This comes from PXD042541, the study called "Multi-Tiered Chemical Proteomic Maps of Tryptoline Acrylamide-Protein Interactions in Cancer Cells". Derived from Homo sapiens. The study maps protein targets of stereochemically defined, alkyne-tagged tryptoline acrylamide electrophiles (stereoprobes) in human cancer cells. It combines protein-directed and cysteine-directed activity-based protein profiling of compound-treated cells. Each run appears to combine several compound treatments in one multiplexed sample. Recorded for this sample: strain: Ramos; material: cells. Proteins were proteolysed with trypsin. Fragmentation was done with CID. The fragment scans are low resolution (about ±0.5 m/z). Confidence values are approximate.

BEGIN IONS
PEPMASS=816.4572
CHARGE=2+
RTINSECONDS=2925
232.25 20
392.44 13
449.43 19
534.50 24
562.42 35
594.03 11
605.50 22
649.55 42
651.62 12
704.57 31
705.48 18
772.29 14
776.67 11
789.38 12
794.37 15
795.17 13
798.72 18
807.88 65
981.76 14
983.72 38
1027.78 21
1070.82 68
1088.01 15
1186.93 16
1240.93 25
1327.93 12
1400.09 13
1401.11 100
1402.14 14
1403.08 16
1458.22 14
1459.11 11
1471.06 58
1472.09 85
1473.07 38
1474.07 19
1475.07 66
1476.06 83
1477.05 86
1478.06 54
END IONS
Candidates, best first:
- (+304.21)-SGISPNLNVVDGR (confidence 99%)
Mods: a TMTpro tag on the N-terminus | Calculated monoisotopic mass: 1630.8963 Da | Mass error: +2.2 ppm | Source protein: Spindle assembly abnormal protein 6 homolog (SASS6, Q6UVJ0) | Organism: Homo sapiens | Neutral mass: 1630.900 Da
Labelled peaks:
232.25	y2
392.44	b1
449.43	b2
534.50	a3
562.42	b3
649.55	b4
807.88	p-H2O^2+
983.72	y9
1070.82	y10
1088.01	b8
1186.93	b9
1240.93	y12
1401.11	b11
1402.14	b11 isotope
1458.22	b12
1459.11	b12 isotope